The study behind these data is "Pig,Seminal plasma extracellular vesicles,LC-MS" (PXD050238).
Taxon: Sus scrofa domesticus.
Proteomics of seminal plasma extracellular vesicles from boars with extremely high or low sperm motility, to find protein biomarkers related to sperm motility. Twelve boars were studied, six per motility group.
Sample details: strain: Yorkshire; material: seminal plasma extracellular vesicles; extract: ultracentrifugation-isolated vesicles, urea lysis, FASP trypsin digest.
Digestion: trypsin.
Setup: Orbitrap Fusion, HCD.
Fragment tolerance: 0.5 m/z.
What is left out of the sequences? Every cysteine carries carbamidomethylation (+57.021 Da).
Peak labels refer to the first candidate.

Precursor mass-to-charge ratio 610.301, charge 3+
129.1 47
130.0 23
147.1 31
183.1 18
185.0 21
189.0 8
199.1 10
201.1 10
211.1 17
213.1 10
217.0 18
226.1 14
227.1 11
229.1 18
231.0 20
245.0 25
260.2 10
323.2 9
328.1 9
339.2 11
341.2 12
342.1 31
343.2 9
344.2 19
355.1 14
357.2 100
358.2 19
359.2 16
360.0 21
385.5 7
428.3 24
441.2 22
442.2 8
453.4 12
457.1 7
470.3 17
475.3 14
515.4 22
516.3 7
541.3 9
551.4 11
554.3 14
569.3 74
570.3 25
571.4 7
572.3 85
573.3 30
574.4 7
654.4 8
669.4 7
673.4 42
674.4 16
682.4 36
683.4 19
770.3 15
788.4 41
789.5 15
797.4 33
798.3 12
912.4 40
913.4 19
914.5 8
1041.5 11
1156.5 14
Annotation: {"y_1 +K": 147.1, "y_2 +L": 260.2, "y_3 +P": 357.2, "y_4 +A": 428.3, "y_5 +S": 515.4, "y_6 +G": 572.3, "y_7 +T": 673.4, "y_8 +D": 788.4, "b_2 +KP": 226.1, "b_3 +D": 341.2, "b_4 +E": 470.3, "b_5 +V": 569.3, "b_6 +L": 682.4, "b_6++": 342.1, "b_7 +D": 797.4, "b_8 +D": 912.4, "b_8++": 457.1, "b_9 +E": 1041.5, "b_10 +D": 1156.5, "y_1-H2O": 129.1, "y_3-H2O": 339.2, "b_3-H2O": 323.2, "b_5-H2O": 551.4, "a_5": 541.3, "a_6": 654.4, "y_3 M+1": 358.2, "y_5 M+1": 516.3, "b_5 M+1": 570.3, "y_6 M+1": 573.3, "y_7 M+1": 674.4, "b_6 M+1": 683.4, "y_8 M+1": 789.5, "b_7 M+1": 798.3, "b_8 M+1": 913.4}
ID: KPDEVLDDEDTGSAPLK (almost certain)
Share of listed intensity explained: 68%; Source protein: Basigin (BSG, A0A0B8RT65); Protein positions: 234-250; Species: Sus scrofa; Measured neutral mass: 1827.881 Da; Order taken from the database: K1-P2